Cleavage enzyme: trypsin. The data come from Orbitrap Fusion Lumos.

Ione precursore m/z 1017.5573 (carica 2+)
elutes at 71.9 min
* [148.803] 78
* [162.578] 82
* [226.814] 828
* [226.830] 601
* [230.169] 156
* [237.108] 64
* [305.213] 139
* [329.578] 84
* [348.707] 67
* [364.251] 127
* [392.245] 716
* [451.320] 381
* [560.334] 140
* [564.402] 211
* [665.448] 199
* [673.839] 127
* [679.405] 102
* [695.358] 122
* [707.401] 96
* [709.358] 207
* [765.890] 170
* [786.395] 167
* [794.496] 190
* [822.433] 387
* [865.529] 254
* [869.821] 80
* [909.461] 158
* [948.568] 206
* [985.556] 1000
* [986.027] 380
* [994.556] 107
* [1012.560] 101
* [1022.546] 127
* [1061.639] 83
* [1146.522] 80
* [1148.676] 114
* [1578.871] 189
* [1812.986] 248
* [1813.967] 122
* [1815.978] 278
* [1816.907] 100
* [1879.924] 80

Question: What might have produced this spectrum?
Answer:
1) (+304.21)-SPAFDSIM(+15.99)AETLK(+304.21) - very strong

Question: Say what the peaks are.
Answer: 985.556 = parent-CH4SO(2+); 392.245 = b1; 822.433 = b5; 451.320 = y1; 865.529 = y5; 564.402 = y2; 948.568 = y6-CH4SO; 665.448 = y3; 794.496 = y4; 1578.871 = y12-CH4SO; 909.461 = b6; 560.334 = b3; 305.213 = tag ion; 1022.546 = b7; 364.251 = a1; 1148.676 = y8-CH4SO; 994.556 = y6-H2O; 679.405 = a4; 1012.560 = y6; 707.401 = b4

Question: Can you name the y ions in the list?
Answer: y1, y2, y3, y4, y5 and y6.

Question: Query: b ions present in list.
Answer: b1, b3, b4, b5, b6 and b7.

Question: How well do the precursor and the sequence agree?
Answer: We calculate m/z 1017.5573, so the error is 0.0 ppm.

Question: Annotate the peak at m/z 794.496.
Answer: The ion at m/z 794.496 is y4, corresponding to the last 4 residues (ETLK), charge 1+.